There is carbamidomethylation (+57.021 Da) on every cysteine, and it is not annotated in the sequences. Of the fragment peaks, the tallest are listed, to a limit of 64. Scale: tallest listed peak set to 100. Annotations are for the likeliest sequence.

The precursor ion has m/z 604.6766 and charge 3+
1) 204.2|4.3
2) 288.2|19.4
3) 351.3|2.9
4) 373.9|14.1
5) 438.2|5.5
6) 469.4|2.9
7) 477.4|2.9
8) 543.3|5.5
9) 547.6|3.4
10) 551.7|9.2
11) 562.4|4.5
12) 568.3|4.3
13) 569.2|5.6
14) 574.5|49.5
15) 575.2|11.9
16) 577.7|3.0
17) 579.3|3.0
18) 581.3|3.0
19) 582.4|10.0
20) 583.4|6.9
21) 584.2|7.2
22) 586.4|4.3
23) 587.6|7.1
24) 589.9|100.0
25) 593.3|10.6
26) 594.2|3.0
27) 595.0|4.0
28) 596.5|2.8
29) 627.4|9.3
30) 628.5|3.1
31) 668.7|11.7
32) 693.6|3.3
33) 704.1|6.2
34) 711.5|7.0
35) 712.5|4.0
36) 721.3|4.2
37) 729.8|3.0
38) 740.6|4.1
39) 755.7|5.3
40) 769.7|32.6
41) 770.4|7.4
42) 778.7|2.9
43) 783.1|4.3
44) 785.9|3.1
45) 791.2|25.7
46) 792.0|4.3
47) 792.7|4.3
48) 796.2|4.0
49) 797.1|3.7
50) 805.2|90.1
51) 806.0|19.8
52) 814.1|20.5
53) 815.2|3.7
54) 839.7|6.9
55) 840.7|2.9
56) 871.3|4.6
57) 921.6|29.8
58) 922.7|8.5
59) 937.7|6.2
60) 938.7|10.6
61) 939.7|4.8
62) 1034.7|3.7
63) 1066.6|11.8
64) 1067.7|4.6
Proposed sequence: unknown
Precursor neutral mass: 1811.008 Da

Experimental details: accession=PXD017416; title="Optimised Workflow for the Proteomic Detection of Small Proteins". The sample was prepared from Bacillus subtilis subsp. subtilis str. 168. The sample: strain: 168 trp+; material: cells (intracellular proteins); extract: Lys-C digest; method: LTQ Orbitrap Elite, CID. Fragmentation: CID. Fragment masses are of low resolution, good to about 0.5 m/z.